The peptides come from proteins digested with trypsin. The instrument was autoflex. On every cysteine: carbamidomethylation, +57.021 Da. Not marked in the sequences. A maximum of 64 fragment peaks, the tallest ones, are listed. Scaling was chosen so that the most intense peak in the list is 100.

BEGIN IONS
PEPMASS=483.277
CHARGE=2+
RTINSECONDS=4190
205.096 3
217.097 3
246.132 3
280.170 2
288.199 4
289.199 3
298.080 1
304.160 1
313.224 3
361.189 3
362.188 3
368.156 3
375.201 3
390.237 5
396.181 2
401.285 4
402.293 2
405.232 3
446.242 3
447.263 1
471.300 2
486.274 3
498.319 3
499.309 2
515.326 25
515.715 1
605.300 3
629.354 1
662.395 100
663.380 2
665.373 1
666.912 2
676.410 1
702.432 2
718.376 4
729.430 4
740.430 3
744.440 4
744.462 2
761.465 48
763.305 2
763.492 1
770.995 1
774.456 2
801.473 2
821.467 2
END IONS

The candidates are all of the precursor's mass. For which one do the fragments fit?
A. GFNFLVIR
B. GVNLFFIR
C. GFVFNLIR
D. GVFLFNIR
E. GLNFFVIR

Option C. Matched ions (b and y): 3 for A, 2 for B, 7 for C, 4 for D and 1 for E.

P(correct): 0.99
Fragment ions:
  205.096 b2
  288.199 y2
  304.160 b3
  375.201 int. FNL
  401.285 y3
  515.326 y4
  662.395 y5
  744.440 y6-NH3
  761.465 y6